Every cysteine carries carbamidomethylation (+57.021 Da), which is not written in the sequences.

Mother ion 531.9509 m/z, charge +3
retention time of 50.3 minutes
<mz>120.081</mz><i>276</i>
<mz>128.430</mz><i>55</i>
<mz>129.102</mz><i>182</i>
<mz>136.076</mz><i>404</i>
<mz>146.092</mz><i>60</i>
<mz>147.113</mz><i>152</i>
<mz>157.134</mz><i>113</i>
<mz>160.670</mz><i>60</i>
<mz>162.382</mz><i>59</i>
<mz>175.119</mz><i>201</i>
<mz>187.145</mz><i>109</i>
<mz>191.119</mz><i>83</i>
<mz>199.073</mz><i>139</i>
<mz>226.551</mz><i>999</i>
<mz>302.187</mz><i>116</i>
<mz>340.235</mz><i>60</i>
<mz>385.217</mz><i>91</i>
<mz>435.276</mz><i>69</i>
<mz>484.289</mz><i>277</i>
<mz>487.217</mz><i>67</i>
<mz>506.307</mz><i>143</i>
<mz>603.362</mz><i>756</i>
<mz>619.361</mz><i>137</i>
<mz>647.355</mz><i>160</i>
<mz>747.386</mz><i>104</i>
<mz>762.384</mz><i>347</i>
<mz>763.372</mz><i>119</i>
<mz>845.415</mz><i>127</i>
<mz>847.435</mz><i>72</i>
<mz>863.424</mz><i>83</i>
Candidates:
1) RVEVYDTQPAFLR - 0.99
Theoretical neutral mass: 1592.8311 Da | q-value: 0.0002 | Source protein: Pyridoxamine 5'-phosphate oxidase Alr4036 family FMN-binding domain-containing protein (FOMPIDRAFT_1042770, S8E380) | Order taken from the database: R1-E3, F11-L12
What each peak is: y1+ +R (175.119); y3+ +FL (435.276); y4+ +A (506.307); y5+ +P (603.362); y5++ (302.187); b3+ +RVE (385.217); b4+ +V (484.289); b5+ +Y (647.355); b6+ +D (762.384); b7+ +T (863.424); b2-NH3++ (120.081); b7-H2O+ (845.415); a5+ (619.361); imm(Y) (136.076)

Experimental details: Origin (species): Fomitopsis pinicola. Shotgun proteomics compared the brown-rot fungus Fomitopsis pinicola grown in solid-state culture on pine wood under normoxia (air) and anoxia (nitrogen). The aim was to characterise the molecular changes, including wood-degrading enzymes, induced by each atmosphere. Digestion: trypsin. Instrument: Orbitrap Exploris 480.